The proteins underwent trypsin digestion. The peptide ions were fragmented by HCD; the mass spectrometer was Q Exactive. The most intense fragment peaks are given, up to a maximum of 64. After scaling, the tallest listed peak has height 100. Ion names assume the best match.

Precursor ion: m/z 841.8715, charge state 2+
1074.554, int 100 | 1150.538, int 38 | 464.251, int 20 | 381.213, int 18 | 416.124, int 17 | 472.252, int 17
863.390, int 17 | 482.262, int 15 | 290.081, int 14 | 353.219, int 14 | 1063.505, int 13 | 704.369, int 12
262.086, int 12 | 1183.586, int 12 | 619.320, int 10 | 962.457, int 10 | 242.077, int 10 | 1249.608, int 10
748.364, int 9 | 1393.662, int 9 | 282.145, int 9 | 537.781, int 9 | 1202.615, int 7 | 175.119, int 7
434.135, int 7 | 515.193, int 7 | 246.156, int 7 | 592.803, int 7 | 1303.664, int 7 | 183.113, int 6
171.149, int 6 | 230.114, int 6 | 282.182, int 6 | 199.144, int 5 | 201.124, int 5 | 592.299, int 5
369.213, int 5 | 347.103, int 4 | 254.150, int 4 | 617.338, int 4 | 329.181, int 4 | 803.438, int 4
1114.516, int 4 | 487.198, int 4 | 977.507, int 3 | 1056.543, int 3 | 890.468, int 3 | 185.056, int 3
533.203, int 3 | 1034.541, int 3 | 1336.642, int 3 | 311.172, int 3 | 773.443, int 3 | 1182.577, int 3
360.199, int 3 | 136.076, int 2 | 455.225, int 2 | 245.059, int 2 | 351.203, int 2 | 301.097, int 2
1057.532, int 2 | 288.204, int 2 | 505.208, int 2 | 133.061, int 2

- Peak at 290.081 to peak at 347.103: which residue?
  gap=57.022; residue=glycine (G); residue mass=57.021

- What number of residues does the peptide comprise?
  It contains 15 residues.

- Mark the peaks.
  175.119 (y1 +R) | 246.156 (y2 +A) | 472.252 (y4 +PE) | 619.320 (y5 +F) | 748.364 (y6 +E) | 863.390 (y7 +D) | 962.457 (y8 +V) | 1063.505 (y9 +T) | 1150.538 (y10 +S) | 1249.608 (y11 +V) | 1336.642 (y12 +S) | 1393.662 (y13 +G) | 290.081 (b2 +DC(+71.04)) | 347.103 (b3 +G) | 434.135 (b4 +S) | 533.203 (b5 +V) | 455.225 (y4-NH3) | 416.124 (b4-H2O) | 515.193 (b5-H2O) | 262.086 (a2) | 505.208 (a5)

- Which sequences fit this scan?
  DC(+71.04)GSVSTVDEFPEAR
Chance of being right: 0.99